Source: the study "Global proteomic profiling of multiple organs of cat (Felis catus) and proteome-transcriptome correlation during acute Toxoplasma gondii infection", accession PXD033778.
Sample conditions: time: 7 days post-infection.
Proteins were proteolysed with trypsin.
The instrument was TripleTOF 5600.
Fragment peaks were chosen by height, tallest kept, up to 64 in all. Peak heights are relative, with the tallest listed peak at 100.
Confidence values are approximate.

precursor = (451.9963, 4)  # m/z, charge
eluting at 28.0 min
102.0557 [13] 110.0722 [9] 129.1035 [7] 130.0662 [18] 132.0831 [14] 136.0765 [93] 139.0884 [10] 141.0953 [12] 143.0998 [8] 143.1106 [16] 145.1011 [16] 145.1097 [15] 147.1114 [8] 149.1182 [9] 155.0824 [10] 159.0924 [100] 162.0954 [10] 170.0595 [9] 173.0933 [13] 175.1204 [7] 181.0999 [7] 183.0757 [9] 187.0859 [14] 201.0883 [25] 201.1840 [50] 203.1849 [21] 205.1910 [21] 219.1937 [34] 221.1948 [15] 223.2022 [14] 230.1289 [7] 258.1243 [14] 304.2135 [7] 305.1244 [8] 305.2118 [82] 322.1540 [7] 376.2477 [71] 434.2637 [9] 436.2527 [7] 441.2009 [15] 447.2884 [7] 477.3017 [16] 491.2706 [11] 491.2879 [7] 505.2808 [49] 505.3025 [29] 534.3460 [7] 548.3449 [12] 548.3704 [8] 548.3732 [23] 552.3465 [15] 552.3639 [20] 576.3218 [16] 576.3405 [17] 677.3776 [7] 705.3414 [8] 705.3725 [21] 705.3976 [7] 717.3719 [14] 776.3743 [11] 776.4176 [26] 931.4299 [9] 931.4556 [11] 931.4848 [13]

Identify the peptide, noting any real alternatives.
[iTRAQ8plex]-AEAEAWYQTK[iTRAQ8plex]
Match probability: 95%
Not ruled out: -

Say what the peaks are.
102.0557  immonium E
136.0765  immonium Y
159.0924  immonium W
305.2118  cleaved tag
376.2477  b1
477.3017  a2
534.3460  y2-H2O
548.3449  a3
552.3639  y2
576.3218  b3
677.3776  a4
705.3725  b4
776.4176  b5

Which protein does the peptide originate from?
IF rod domain-containing protein (KRT79, A0ABI8ALN1), residues 331 to 340 (shared; other genes: 1).

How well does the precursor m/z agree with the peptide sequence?
The computed m/z is 451.9977; the error is therefore -3.1 ppm.

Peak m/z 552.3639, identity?
The identity of the m/z 552.3639 peak is y2: the last 2 residues (TK), charge 1+.